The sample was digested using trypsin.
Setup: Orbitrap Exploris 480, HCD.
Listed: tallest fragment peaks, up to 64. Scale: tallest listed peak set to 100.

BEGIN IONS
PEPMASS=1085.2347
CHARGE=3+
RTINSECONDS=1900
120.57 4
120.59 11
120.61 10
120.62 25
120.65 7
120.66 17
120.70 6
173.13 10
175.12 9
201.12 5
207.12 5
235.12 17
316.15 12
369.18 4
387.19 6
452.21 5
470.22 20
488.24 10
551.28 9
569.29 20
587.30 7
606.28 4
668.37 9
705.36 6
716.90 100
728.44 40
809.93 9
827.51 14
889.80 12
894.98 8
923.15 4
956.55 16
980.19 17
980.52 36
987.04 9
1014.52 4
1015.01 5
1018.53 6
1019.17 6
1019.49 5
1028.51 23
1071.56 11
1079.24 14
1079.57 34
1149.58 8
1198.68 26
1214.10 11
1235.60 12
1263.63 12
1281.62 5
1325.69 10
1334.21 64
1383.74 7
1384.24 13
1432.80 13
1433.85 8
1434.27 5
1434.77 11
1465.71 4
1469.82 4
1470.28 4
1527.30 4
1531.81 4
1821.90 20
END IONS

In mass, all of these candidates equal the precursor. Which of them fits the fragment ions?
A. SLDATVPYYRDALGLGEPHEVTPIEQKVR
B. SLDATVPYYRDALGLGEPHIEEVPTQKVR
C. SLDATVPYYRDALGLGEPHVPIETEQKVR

Candidate B, SLDATVPYYRDALGLGEPHIEEVPTQKVR.

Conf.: near certain, 99%
Fragment matches:
m/z 175.12: y1
m/z 728.44: y6
m/z 827.51: y7
m/z 956.55: y8
m/z 1198.68: y10
m/z 668.37: y11^2
m/z 1432.80: y12
m/z 716.90: y12^2
m/z 809.93: y14^2
m/z 894.98: y16^2
m/z 987.04: y18^2
m/z 1334.21: y23^2
m/z 1383.74: y24^2
m/z 1434.27: y25^2
m/z 980.19: y26^3
m/z 1527.30: y27^2
m/z 1018.53: y27^3
m/z 201.12: b2
m/z 316.15: b3
m/z 387.19: b4
m/z 488.24: b5
m/z 587.30: b6
m/z 1281.62: b11
m/z 1465.71: b13
m/z 1821.90: b17
m/z 1028.51: b19^2
m/z 1149.58: b21^2
m/z 1214.10: b22^2
m/z 1263.63: b23^2
m/z 1325.69: y23-NH3^2
m/z 369.18: b4-H2O
m/z 470.22: b5-H2O
m/z 569.29: b6-H2O
m/z 173.13: a2
m/z 1079.24: precursor-H2O^3
m/z 1079.57: precursor-NH3^3
m/z 207.12: internal-PH-CO
m/z 235.12: internal-PH
m/z 705.36: internal-PHIEEV
m/z 980.52: y26^3+i
m/z 1384.24: y24^2+i
m/z 1434.77: y25^2+i